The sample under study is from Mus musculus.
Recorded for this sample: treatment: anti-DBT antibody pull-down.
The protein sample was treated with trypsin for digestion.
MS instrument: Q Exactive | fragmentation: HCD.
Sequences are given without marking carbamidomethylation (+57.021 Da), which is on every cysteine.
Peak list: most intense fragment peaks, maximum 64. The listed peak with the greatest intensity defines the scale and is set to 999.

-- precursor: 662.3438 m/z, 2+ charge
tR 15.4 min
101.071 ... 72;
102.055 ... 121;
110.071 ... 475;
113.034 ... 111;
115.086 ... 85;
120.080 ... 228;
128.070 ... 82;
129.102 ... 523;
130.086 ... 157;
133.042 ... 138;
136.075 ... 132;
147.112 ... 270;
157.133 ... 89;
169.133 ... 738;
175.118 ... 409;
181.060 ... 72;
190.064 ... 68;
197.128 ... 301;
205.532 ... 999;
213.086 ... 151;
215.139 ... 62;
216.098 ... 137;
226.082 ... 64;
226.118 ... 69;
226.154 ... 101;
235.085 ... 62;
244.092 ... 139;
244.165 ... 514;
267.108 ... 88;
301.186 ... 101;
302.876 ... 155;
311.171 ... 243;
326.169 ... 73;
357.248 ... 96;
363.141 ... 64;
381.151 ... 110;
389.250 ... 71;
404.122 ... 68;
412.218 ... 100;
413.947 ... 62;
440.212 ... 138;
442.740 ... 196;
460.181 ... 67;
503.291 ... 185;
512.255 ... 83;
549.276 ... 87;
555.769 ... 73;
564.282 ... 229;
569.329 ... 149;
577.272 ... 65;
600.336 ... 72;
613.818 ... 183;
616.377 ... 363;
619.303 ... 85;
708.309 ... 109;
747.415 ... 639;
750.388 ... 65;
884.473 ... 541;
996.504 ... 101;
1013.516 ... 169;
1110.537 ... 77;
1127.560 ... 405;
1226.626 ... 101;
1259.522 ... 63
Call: PVNEHMLNTIR
Probability: 0.99
Modifications: none
Elemental formula: C56H94N18O17S
Calculated mass: 1322.6765 Da
Precursor error: -2.6 ppm
Source protein: ATP-dependent RNA helicase A (Dhx9, O70133)
Position in protein: 1127-1137
Measured neutral mass: 1322.673 Da
Specificity: one end was not made by the enzyme
Order taken from the database: T9-I10
What each peak is: 102.055 [imm E] | 110.071 [imm H] | 169.133 [a2] | 175.118 [y1] | 197.128 [b2] | 215.139 [TI internal] | 216.098 [NT internal] | 226.082 [NE-H2O internal] | 244.092 [NE internal] | 267.108 [EH internal] | 311.171 [b3] | 363.141 [NEH-H2O internal] | 381.151 [NEH internal] | 389.250 [y3] | 412.218 [a4] | 440.212 [b4] | 442.740 [y7++] | 503.291 [y4] | 549.276 [a5] | 555.769 [y9-NH3++] | 564.282 [y9++] | 577.272 [b5] | 613.818 [y10++] | 616.377 [y5] | 708.309 [b6] | 747.415 [y6] | 884.473 [y7] | 1013.516 [y8] | 1110.537 [y9-NH3] | 1127.560 [y9] | 1226.626 [y10]